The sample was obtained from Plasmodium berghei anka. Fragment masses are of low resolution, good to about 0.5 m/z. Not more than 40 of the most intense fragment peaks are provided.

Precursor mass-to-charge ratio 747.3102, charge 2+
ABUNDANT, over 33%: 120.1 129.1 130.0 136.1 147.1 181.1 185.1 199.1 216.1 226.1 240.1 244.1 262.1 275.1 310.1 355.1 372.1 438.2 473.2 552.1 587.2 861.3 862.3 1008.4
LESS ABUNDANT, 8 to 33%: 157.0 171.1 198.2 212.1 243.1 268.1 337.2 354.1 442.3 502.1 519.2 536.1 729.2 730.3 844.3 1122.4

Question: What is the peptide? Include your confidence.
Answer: NEQNFNC[+57.0215]NYYK
Est. probability: 99%

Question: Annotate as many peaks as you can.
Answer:
- imm F, 120.1
- y1-H2O, 129.1
- imm Y, 136.1
- y1, 147.1
- a2, 216.1
- b2-H2O, 226.1
- b2, 244.1
- y2, 310.1
- b3-H2O, 354.1
- b3-NH3, 355.1
- b3, 372.1
- y3, 473.2
- y4, 587.2
- b6-H2O, 729.2
- y6-NH3, 844.3
- y6, 861.3
- y6 iso1, 862.3
- y7, 1008.4
- y8, 1122.4

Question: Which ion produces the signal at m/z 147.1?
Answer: That peak, m/z 147.1, is y1: the last residue (K), charge 1+.

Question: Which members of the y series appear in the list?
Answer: y1, y2, y3, y4, y6, y7 and y8.

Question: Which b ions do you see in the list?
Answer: b2 and b3.